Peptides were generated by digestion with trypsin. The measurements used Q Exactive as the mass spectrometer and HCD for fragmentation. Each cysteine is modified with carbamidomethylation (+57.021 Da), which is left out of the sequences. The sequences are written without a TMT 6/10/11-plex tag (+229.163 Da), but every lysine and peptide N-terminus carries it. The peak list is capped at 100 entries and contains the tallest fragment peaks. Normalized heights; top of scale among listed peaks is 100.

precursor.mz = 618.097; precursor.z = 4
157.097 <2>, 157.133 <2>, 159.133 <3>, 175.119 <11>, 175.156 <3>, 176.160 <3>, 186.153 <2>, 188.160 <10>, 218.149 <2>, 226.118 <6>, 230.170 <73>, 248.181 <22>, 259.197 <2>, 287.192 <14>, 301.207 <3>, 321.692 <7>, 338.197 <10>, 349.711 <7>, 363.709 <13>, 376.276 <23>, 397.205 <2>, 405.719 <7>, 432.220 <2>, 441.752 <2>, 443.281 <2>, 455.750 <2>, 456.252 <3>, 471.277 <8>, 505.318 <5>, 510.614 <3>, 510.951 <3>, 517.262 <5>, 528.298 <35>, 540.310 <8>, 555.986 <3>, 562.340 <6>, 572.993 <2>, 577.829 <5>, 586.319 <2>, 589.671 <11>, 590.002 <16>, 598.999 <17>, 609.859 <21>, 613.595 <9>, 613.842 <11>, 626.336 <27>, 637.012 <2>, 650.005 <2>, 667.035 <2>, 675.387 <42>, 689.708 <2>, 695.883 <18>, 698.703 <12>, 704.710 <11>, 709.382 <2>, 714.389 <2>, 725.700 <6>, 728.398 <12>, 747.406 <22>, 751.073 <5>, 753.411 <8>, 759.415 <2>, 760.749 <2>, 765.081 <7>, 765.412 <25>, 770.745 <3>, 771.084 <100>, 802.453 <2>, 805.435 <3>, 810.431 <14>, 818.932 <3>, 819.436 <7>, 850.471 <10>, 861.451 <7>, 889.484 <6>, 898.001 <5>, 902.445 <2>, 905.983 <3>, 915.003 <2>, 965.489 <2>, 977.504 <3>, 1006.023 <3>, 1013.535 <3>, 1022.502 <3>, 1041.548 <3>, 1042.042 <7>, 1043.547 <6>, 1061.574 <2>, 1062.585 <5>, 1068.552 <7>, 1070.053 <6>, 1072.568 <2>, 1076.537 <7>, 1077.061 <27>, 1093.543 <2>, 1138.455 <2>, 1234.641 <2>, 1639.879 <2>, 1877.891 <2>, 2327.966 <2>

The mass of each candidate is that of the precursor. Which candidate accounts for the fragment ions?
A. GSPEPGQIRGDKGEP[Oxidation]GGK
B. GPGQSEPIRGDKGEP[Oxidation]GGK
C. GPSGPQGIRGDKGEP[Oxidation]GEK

C = GPSGPQGIRGDKGEP[Oxidation]GEK. Number of matched b and y ions: 6 for A, 5 for B and 22 for C.

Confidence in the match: probable
Marked peaks: internal PQ = 226.118; whole tag = 230.170; a1 = 259.197; b1 = 287.192; y4^2 = 338.197; y1 = 376.276; a3 = 443.281; b3 = 471.277; y2 = 505.318; b4 = 528.298; b9^2 = 540.310; b13^3 = 555.986; y3 = 562.340; y12^3 = 572.993; b14^3 = 598.999; y7^2 = 609.859; precursor-H2O^4 = 613.595; precursor-NH3^4 = 613.842; b11^2 = 626.336; y15^3 = 667.035; y4 = 675.387; y9^2 = 695.883; b17^3 = 698.703; y17^3 = 728.398; b6 = 753.411; y10-NH3^2 = 765.412; b7 = 810.431; y12-NH3^2 = 850.471; y6 = 861.451; b14-NH3^2 = 889.484; b14^2 = 898.001; b9-NH3 = 1062.585; b11-NH3 = 1234.641